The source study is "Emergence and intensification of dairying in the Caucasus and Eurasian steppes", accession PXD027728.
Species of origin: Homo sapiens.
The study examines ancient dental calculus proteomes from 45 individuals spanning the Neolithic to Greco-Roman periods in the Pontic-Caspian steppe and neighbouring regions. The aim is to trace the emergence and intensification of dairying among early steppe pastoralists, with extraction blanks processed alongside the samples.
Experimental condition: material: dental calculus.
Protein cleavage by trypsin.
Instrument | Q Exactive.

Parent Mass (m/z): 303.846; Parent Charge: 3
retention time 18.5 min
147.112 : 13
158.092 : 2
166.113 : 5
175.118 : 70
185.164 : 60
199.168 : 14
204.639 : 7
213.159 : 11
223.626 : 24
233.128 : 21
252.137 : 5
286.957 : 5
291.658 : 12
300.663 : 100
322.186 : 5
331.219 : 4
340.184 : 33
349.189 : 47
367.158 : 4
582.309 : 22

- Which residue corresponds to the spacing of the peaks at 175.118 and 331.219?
  Observed 156.101, residue mass 156.101, matched to arginine (R).

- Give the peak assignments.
  175.118 is y1 | 331.219 is y2 | 166.113 is y2^2 | 223.626 is y3^2 | 252.137 is y4^2 | 300.663 is y5^2 | 349.189 is y6^2 | 233.128 is y6^3 | 213.159 is b2 | 158.092 is y1-17 | 185.164 is a2 | 367.158 is int PPGN(deam)

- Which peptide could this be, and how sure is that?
  VLPPGN(deam)RR
Estimated probability: 99%